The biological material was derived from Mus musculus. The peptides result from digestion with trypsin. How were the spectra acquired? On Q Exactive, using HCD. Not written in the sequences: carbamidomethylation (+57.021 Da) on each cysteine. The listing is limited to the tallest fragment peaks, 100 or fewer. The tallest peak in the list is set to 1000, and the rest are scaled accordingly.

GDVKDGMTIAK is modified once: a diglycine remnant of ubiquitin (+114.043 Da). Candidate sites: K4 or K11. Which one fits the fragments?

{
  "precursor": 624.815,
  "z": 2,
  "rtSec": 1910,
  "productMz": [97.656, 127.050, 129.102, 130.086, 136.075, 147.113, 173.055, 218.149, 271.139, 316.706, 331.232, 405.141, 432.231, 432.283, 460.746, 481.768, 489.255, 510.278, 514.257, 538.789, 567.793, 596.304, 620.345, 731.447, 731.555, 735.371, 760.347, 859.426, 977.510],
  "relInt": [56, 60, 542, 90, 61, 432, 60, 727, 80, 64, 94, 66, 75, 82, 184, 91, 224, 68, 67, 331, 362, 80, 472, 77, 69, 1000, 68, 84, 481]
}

Modification at K4 explains y2 at 218.149, y6 at 620.345 and y7 at 735.371; modification at K11 does not. The peptide is GDVK[GG]DGMTIAK, with the modification on K4.

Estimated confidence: confident
Fragment matches: y1-H2O = 129.102, y1-NH3 = 130.086, y1 = 147.113, b2 = 173.055, y2 = 218.149, y3 = 331.232, internal-DGMT = 405.141, y4 = 432.283, y8^2+ = 489.255, b4 = 514.257, y9^2+ = 538.789, y10^2+ = 596.304, y6 = 620.345, y7 = 735.371, y8 = 977.510